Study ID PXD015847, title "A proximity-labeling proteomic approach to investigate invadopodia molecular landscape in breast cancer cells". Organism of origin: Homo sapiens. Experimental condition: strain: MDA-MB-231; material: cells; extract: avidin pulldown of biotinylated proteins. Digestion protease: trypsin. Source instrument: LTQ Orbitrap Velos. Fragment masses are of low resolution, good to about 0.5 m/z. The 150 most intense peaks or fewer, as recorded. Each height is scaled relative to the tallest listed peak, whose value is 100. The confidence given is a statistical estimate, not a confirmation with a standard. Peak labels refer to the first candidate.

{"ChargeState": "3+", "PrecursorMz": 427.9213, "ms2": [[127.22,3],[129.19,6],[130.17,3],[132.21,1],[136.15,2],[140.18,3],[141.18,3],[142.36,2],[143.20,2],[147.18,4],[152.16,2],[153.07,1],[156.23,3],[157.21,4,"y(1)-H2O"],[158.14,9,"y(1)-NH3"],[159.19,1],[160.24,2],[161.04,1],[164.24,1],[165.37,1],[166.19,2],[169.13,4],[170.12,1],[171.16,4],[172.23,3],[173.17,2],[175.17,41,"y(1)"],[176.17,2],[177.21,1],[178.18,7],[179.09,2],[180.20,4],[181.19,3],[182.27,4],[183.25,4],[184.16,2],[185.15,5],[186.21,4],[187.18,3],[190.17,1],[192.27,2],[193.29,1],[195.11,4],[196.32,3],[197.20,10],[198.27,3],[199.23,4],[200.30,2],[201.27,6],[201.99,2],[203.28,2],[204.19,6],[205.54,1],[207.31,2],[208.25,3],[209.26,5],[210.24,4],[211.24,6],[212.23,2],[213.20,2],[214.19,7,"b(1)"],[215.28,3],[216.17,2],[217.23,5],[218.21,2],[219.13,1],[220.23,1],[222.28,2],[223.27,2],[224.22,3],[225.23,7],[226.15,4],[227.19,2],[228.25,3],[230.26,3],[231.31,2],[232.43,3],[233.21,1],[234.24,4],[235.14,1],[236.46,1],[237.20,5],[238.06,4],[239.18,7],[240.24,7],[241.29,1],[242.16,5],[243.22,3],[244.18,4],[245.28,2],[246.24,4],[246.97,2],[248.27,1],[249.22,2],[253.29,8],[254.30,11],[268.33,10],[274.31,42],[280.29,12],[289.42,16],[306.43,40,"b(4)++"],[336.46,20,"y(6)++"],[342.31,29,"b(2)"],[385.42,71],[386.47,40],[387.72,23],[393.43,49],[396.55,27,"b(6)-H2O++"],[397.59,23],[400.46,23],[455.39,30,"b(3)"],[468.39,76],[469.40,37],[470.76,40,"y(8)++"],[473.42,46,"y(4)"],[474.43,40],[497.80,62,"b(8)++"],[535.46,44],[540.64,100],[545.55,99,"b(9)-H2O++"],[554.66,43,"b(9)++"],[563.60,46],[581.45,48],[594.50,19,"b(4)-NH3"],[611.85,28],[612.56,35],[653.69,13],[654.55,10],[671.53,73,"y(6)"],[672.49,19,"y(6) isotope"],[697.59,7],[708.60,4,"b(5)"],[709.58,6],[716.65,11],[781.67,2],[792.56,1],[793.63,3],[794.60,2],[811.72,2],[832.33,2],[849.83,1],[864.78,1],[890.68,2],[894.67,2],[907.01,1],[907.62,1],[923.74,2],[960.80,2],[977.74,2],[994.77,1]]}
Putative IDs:
#1 [+57.0215]-RQLRPTGQLR [0.65]
Measured neutral mass: 1280.742 Da